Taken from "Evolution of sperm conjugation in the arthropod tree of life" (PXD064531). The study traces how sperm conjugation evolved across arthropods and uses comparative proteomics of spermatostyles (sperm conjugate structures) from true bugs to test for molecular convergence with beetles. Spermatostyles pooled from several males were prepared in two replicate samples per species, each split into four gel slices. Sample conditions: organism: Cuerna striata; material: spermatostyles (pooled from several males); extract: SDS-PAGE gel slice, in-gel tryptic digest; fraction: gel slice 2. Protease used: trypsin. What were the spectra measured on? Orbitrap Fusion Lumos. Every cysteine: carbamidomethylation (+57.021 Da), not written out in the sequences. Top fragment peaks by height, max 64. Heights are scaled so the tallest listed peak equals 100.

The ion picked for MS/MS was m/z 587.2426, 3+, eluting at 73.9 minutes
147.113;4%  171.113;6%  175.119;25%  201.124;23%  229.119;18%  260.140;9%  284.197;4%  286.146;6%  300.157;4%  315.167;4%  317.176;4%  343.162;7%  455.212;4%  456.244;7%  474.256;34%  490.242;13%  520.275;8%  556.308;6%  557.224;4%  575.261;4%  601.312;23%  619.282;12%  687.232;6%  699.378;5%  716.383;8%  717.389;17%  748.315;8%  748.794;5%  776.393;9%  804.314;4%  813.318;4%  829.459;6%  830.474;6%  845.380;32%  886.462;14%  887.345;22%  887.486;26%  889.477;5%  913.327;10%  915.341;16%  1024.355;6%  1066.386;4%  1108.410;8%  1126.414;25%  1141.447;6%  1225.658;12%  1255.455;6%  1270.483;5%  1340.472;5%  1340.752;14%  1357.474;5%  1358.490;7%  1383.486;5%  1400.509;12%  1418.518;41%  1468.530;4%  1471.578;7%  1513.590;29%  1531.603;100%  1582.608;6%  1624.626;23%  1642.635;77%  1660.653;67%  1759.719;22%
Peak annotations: 175.119 is y1, 490.242 is y3, 619.282 is y4, 845.380 is y6, 1126.414 is y9, 1255.455 is y10, 1418.518 is y11, 1531.603 is y12, 1660.653 is y13, 229.119 is b2, 915.341 is b8, 1141.447 is b10, 1270.483 is b11, 1108.410 is y9-H2O, 1400.509 is y11-H2O, 1513.590 is y12-H2O, 1642.635 is y13-H2O, 201.124 is a2, 887.345 is a8, 1759.719 is precursor
Proposed sequence: VELYEGGEPEEWER and a calcium ion in place of two protons (+37.947 Da), position not fixed by the fragments (0.90)
From protein: Cytosol aminopeptidase (g.23098, A0A1B6G7K8)
Protein positions: 166-179
Precursor neutral mass: 1758.706 Da